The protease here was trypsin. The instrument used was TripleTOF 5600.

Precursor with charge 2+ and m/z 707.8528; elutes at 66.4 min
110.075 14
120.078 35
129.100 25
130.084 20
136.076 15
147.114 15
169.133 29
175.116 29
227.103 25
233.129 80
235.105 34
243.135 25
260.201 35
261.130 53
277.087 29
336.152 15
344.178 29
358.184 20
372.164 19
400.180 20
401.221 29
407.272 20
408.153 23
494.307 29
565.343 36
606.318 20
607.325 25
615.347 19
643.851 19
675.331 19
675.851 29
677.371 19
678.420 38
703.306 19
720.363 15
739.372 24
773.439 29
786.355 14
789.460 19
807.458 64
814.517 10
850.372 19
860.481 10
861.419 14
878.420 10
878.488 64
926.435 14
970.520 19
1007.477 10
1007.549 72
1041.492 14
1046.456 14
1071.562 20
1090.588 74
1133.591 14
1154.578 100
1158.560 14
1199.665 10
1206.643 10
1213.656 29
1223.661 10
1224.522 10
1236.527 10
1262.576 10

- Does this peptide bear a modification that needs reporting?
  Yes: oxidation on M1 and oxidation on M3.

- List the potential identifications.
  M(ox)LM(ox)EAELASFLK (99%)

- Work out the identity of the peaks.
  imm(F)	120.078
y1-NH3	130.084
y1	147.114
a2	233.129
int(EL)	243.135
y2	260.201
b2	261.130
int(M(ox)E)	277.087
y3	407.272
y4	494.307
y5	565.343
y6	678.420
y7-H2O	789.460
y7	807.458
b7	850.372
y8-H2O	860.481
y8	878.488
y9	1007.549
y10-CH4SO	1090.588
y10	1154.578

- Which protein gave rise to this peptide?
  Protein S100 (LOC109096687, A0A9Q9VDZ5), residues 37 to 48; it is shared, with other genes numbering 2.

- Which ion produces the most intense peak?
  That's y10 at m/z 1154.578, in other words the last 10 residues (MEAELASFLK), charge 1+.